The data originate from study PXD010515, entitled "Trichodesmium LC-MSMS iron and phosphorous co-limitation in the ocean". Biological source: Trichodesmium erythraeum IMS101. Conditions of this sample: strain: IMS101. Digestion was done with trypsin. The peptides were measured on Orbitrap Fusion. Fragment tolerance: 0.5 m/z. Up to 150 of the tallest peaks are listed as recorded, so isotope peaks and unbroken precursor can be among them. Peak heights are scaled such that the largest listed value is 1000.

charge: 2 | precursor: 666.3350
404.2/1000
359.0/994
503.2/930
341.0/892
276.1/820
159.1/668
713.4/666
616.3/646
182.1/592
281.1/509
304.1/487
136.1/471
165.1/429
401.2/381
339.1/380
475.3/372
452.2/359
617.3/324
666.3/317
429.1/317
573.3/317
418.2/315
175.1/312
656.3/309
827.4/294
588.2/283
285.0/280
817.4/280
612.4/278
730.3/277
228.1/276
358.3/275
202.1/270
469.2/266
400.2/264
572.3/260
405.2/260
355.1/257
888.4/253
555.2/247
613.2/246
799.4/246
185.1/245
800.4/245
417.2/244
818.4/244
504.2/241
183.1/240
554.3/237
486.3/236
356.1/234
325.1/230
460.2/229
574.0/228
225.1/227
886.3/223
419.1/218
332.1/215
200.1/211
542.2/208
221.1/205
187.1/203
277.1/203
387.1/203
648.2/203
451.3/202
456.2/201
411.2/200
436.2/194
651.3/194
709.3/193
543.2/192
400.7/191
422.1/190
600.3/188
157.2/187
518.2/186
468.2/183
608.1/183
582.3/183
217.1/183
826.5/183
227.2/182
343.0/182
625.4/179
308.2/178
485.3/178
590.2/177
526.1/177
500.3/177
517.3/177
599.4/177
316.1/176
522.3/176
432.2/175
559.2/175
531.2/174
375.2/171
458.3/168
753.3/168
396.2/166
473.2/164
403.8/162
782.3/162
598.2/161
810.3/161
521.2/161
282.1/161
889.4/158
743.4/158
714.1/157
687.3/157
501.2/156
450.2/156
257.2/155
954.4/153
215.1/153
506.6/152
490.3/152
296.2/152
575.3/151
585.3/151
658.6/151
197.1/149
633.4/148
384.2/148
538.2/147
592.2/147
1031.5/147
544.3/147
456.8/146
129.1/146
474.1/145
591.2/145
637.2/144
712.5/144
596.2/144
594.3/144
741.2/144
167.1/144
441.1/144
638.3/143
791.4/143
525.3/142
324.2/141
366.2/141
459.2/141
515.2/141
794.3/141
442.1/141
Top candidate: FQQVINSFSVY
Probability: 99%
Close rivals: none in contention
Modifications: none
Precursor mass error: -0.2 ppm
Share of listed intensity explained: 23%
Cleavages seen: 8 of 10
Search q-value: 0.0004
Protein's organism: Trichodesmium erythraeum
Order taken from the database: F1-Q2, F8-S9
Peak labels:
404.2  b3
503.2  b4
276.1  b2
713.4  b6-NH3
616.3  b5
182.1  y1
281.1  y2
136.1  imm Y
475.3  a4
617.3  b5 isotope
817.4  b7
730.3  b6
405.2  b3 isotope
799.4  b7-H2O
504.2  b4 isotope
486.3  b4-NH3
387.1  b3-NH3
485.3  b4-H2O
515.2  y4